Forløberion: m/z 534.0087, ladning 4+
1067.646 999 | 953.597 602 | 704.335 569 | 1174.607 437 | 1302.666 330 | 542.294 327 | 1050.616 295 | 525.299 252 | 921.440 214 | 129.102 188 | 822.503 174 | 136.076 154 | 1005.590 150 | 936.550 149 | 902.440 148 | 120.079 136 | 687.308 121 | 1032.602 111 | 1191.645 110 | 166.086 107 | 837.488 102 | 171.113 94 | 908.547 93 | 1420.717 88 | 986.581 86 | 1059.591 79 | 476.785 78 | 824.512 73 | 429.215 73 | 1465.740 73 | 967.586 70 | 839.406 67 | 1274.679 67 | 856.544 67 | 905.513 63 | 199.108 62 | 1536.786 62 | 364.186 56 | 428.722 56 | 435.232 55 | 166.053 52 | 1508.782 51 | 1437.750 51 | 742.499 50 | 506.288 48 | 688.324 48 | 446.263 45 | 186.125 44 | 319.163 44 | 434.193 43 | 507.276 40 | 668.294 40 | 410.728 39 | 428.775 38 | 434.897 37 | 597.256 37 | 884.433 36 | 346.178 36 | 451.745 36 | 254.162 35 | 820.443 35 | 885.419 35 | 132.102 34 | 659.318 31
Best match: GPDGRLLRGHDQYAYDGKD, probability 90%
Mods: none
Elemental formula: C91H137N29O31
Calculated monoisotopic mass: 2132.0035 Da
Bonds covered: 7 of 18
From protein: HLA class I histocompatibility antigen, B alpha chain (HLA-B, P01889)
Protein's organism: Homo sapiens
Measured neutral mass: 2132.006 Da
Order not shown by the fragments: G1-H10, G17-D19
Marked peaks: [(136.076, "imm(Y)"), (319.163, "y3"), (434.193, "y4"), (434.897, "b12³⁺"), (435.232, "b12³⁺ iso1"), (597.256, "y5"), (668.294, "y6"), (905.513, "b9-NH3"), (1059.591, "b10"), (1174.607, "b11"), (1274.679, "a12"), (1302.666, "b12"), (1437.750, "a13"), (1465.740, "b13"), (1508.782, "a14"), (1536.786, "b14")]

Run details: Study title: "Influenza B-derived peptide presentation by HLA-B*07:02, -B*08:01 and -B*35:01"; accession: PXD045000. Organism(s): Homo sapiens. The sample: strain: C1R.B*07:02; material: B-lymphoblastoid cells; genotype: transfected with HLA-B*07:02; treatment: uninfected; extract: HLA class I peptides immunopurified with W6/32 antibody; fraction: pool 2. No protease digestion was performed before the peptides were measured. Run on Q Exactive.